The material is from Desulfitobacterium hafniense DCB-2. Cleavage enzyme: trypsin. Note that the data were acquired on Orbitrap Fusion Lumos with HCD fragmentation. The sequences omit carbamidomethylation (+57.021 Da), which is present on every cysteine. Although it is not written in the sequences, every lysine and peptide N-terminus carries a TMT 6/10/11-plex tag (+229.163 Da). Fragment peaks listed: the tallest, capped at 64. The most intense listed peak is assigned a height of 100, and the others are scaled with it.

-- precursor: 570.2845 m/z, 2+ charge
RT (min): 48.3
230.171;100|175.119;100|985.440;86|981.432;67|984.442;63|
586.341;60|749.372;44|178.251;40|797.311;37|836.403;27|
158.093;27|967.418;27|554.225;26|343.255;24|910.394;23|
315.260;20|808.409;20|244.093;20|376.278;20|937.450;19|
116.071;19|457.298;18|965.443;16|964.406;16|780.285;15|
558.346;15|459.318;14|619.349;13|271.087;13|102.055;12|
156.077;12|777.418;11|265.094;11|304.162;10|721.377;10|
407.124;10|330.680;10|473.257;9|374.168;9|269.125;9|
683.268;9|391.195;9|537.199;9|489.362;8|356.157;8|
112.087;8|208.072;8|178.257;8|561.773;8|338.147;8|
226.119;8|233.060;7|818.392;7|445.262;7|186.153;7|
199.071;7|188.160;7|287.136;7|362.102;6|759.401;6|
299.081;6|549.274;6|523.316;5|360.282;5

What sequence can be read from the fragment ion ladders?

From precursor m/z 570.2845 and charge 2+, the neutral mass comes to 1138.554 Da.

Here is the y series, read from the C-terminus and starting from water plus a proton (19.018):
y1 175.119: +156.101 = R
y2 304.162: +129.043 = E
y3 391.195: +87.033 = S
y4 554.225: +163.030 = M(+31.99)
y5 683.268: +129.043 = E
y6 797.311: +114.043 = N
Last y -> MH+ (whole peptide): 342.25 = L/I with the terminal +229.16

b series from the N-terminal end, starting value H+ (1.007):
b1 343.255: +342.248 = L/I with the terminal +229.16
b2 457.298: +114.043 = N
b3 586.341: +129.043 = E
b4 749.372: +163.031 = M(+31.99)
b5 836.403: +87.031 = S
b6 965.443: +129.040 = E
Taking water and the last b ion from MH+ leaves 156.11 = R

Peptide matched to the spectrum: INEM[Dioxidation]SER, computed mass 1138.549 Da. The mass differences alone cannot distinguish L from I.

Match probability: 0.90
Fragment annotation:
imm E: 102.06
imm R-17: 112.09
y(1)-17: 158.09
y(1): 175.12
intact tag: 230.17
y(2)-17: 287.14
y(2): 304.16
a(1): 315.26
b(1): 343.26
y(3)-17: 374.17
y(3): 391.20
int NEM[Dioxidation]: 407.12
b(2): 457.30
y(4)-17: 537.20
y(4): 554.23
a(3): 558.35
parent-17^2: 561.77
b(3): 586.34
y(5): 683.27
a(4): 721.38
b(4): 749.37
y(6)-17: 780.29
y(6): 797.31
a(5): 808.41
b(5)-18: 818.39
b(5): 836.40
a(6): 937.45
b(6): 965.44